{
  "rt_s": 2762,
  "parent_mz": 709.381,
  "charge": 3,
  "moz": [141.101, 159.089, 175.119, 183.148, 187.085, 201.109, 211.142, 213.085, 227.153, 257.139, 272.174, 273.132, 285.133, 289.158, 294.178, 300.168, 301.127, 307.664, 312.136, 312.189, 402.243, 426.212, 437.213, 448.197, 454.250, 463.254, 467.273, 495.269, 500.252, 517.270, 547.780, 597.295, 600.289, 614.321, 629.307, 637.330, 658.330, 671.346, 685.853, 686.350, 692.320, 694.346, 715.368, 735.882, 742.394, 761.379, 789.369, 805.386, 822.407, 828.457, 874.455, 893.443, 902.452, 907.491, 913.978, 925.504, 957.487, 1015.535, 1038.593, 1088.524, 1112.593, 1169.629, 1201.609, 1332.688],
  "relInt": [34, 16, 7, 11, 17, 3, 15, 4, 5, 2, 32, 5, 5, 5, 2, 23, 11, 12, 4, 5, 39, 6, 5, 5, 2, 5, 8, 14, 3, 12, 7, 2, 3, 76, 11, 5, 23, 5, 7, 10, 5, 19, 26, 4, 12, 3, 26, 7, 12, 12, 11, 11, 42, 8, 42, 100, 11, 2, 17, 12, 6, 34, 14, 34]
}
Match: LWPLFHYMLPLTPDLGGR (prob. 99%)
Modified residues: none
Elemental formula: C103H152N24O23S
Calculated mass: 2125.1183 Da
Intensity explained: 72%
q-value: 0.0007
Source protein: Alpha,alpha-trehalose-phosphate synthase [UDP-forming] 5 (TPS5, O23617)
Residues: 154-171
Taxon: Arabidopsis thaliana
Measured neutral mass: 2125.121 Da
Marked peaks:
925.50	y9+
614.32	y6+
913.98	y16++
402.24	y4+
1332.69	y12+
1169.63	y11+
272.17	a2+
715.37	y7+
789.37	PLFHYM internal
300.17	b2+
658.33	y12-NH3++
1038.59	y10+
159.09	imm. W
211.14	PL internal
1201.61	b9+
495.27	PLFH internal
517.27	y5+
1088.52	b8+
307.66	y6++
828.46	y8+
183.15	PL-CO internal
957.49	b7+
301.13	HY internal
907.49	y9-H2O+
175.12	y1+
273.13	HY-CO internal
312.19	PLT internal
285.13	FH internal
463.25	y9++
448.20	FHY internal
289.16	y3+
213.09	PD internal
257.14	FH-CO internal
597.30	y6-NH3+
454.25	y9-H2O++
294.18	PLT-H2O internal

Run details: Species of origin: Arabidopsis thaliana. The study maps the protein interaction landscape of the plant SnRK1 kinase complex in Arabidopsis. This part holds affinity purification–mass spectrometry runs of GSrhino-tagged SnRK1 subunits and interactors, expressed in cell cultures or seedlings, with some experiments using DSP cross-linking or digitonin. Digestion was done with trypsin.